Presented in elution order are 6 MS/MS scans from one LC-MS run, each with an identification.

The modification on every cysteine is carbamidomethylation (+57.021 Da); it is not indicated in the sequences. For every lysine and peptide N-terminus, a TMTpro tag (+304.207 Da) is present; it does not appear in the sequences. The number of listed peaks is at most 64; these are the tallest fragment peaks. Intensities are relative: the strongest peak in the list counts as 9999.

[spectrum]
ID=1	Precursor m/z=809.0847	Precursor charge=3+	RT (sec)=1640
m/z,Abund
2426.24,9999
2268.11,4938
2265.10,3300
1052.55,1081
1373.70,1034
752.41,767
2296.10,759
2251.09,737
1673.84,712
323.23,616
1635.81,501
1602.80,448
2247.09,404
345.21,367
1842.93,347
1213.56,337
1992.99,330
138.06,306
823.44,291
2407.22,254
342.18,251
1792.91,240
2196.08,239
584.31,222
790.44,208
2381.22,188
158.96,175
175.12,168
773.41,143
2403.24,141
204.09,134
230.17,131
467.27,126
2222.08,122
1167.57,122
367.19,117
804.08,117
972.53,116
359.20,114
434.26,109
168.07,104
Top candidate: EAERPAAGTADTQAPAPQPSR, 0.90
Share of listed intensity explained: 20% | Residues the ladder does not order: A2-R4, P5-A10, T12-Q13, P15-A16, P17-Q18, P19-S20
Fragment assignments: y1 (175.12), y3-NH3 (342.18), y3 (359.20), b1 (434.26), y5 (584.31), y7 (752.41), b4-NH3 (773.41), b4 (790.44), y8 (823.44), y10 (1052.55), y11 (1167.57), b11 (1373.70), b13 (1602.80), y17 (1635.81), b14 (1673.84)

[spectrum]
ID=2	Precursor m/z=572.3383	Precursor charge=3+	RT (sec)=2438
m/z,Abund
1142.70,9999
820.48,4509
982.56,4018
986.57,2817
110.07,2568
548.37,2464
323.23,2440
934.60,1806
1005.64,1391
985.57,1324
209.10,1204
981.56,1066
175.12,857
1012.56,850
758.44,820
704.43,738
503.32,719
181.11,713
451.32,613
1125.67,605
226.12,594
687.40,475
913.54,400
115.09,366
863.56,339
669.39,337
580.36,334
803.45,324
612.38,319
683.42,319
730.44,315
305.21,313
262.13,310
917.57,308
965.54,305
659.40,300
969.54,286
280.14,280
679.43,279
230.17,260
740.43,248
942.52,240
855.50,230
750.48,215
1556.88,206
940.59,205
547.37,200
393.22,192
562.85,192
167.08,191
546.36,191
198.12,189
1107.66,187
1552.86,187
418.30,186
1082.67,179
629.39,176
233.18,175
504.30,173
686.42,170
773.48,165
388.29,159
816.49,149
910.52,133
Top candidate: PTPSAPSPQPK, 0.90
Share of listed intensity explained: 13% | Residues the ladder does not order: P1-T2, P3-S4, P6-S7, P8-Q9
Fragment assignments: cleaved tag (305.21), y1 (451.32), b2 (503.32), y2 (548.37), y3-NH3 (659.40), b4-H2O (669.39), b4 (687.40), a5 (730.44), b5-H2O (740.43), b5 (758.44), y4 (773.48), b7 (942.52)

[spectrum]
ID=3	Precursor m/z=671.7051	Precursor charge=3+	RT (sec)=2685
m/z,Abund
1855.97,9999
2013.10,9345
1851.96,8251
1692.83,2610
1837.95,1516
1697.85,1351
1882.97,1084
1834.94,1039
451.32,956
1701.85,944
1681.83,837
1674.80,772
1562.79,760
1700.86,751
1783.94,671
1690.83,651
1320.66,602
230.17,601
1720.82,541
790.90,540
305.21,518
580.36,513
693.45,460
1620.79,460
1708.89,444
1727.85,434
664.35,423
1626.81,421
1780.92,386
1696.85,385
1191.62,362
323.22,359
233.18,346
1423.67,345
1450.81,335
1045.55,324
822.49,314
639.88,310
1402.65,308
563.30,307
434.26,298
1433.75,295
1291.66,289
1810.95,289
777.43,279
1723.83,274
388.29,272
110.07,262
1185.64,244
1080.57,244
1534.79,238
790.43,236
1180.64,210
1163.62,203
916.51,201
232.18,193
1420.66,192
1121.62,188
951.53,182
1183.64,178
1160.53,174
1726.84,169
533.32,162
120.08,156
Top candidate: EETLREEELEK, 0.90
Share of listed intensity explained: 31% | Residues the ladder does not order: none
Fragment assignments: cleaved tag (305.21), b1 (434.26), y1 (451.32), b2 (563.30), y2 (580.36), b3 (664.35), y3 (693.45), b4 (777.43), y10 2+ (790.43), y4 (822.49), b5-NH3 (916.51), y5 (951.53), b6-NH3 (1045.55), y6 (1080.57), a7 (1163.62), b7 (1191.62), b8 (1320.66), b9 (1433.75), y9 (1450.81), a10 (1534.79), b10 (1562.79), prec (2013.10)

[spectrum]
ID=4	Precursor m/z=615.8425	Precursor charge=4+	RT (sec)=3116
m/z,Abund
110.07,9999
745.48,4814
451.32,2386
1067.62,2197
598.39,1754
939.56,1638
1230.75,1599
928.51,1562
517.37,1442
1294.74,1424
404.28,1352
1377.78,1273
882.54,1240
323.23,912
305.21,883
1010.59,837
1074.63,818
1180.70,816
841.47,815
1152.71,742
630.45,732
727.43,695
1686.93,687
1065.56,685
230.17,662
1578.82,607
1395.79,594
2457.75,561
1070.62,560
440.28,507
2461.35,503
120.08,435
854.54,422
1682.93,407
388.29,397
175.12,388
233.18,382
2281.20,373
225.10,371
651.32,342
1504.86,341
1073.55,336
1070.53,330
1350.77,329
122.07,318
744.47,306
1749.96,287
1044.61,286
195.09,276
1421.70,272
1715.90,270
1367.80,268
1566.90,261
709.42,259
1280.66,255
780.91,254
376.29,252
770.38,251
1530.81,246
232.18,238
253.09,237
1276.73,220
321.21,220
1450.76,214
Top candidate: VLLDHGAGINTHSNEFK, 0.99
Share of listed intensity explained: 76% | Residues the ladder does not order: none
Fragment assignments: imm. H (110.07), imm. F (120.08), internal HG (195.09), internal HS (225.10), internal DH (253.09), cleaved tag (305.21), a1 (376.29), b1 (404.28), y1 (451.32), b2 (517.37), y2 (598.39), b3 (630.45), y3-H2O (709.42), y3 (727.43), b4 (745.48), y12-H2O 2+ (780.91), y4 (841.47), a5 (854.54), b5 (882.54), y5 (928.51), b6 (939.56), b7 (1010.59), y6 (1065.56), b8 (1067.62), a9 (1152.71), b9 (1180.70), b10-H2O (1276.73), y8 (1280.66), b10 (1294.74), a11 (1367.80), b11-H2O (1377.78), b11 (1395.79), y10 (1450.76), y12 (1578.82)

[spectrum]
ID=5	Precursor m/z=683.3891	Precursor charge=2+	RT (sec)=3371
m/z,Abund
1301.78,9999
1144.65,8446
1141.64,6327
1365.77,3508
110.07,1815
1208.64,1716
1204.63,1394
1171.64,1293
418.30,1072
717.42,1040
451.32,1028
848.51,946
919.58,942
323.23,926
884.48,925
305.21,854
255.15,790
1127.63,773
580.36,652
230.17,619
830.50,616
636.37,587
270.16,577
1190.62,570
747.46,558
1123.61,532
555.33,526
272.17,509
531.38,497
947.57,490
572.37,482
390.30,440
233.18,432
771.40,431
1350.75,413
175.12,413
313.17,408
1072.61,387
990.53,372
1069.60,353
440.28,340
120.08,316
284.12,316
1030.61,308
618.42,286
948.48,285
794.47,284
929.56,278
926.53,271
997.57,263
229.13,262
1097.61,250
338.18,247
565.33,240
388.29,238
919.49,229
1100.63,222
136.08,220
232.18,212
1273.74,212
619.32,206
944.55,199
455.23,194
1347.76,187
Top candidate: LLSETVM(ox)PR, 0.90
Share of listed intensity explained: 25% | Residues the ladder does not order: none
Fragment assignments: y1 (175.12), y2-NH3 (255.15), y2 (272.17), cleaved tag (305.21), a1 (390.30), b1 (418.30), b2 (531.38), y5-CH4SO (555.33), b3 (618.42), y5 (619.32), b4 (747.46), y7-CH4SO (771.40), b5-H2O (830.50), b5 (848.51), y8-CH4SO (884.48), a6 (919.58), b6-H2O (929.56), b6 (947.57), y8 (948.48), b7-CH4SO (1030.61), prec (1365.77)

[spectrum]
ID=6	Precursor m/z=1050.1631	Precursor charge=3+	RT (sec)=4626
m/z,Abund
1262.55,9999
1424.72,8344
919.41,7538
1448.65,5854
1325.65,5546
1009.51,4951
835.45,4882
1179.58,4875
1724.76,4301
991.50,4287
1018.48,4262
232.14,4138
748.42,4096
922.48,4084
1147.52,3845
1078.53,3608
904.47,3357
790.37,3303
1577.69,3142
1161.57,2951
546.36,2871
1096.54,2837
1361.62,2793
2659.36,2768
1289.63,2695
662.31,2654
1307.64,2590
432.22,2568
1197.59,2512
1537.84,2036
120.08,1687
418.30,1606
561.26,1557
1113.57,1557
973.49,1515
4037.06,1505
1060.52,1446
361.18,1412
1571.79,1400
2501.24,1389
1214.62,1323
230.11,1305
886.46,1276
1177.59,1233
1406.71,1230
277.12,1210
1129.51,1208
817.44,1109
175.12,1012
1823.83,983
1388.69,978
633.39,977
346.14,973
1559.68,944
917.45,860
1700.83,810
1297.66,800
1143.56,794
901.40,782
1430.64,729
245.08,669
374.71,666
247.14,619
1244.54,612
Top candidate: LQSDSSSSTQVFESVDEVEQTEAEGR, 0.99
Share of listed intensity explained: 84% | Residues the ladder does not order: none
Fragment assignments: imm. F (120.08), y1 (175.12), internal TQ (230.11), y2 (232.14), internal DE (245.08), internal VF (247.14), internal FE (277.12), y3 (361.18), b1 (418.30), y4 (432.22), b2 (546.36), y5 (561.26), b3 (633.39), y6 (662.31), b4 (748.42), y7 (790.37), b5-H2O (817.44), b5 (835.45), y8-H2O (901.40), b6-H2O (904.47), y8 (919.41), b6 (922.48), b7-H2O (991.50), b7 (1009.51), y9 (1018.48), b8-H2O (1078.53), b8 (1096.54), y10-H2O (1129.51), y10 (1147.52), b9-H2O (1179.58), b9 (1197.59), y11-H2O (1244.54), y11 (1262.55), a10 (1297.66), b10-H2O (1307.64), b10 (1325.65), y12 (1361.62), b11-H2O (1406.71), b11 (1424.72), y13-H2O (1430.64), y13 (1448.65), y14-H2O (1559.68), b12 (1571.79), y14 (1577.69), b13 (1700.83), y15 (1724.76), y16 (1823.83)

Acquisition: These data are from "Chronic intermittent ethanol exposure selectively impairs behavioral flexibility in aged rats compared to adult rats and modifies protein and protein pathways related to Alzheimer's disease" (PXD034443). The biological source of the sample is Rattus norvegicus. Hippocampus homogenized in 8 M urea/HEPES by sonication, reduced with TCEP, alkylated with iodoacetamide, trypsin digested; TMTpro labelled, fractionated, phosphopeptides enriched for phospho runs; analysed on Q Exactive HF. The sample: material: hippocampus; time: aged (70 weeks old at start); tmt mix: ethanol gavage and water gavage rats; fraction: 6. Peptides were generated by digestion with trypsin. Instrument | Q Exactive HF.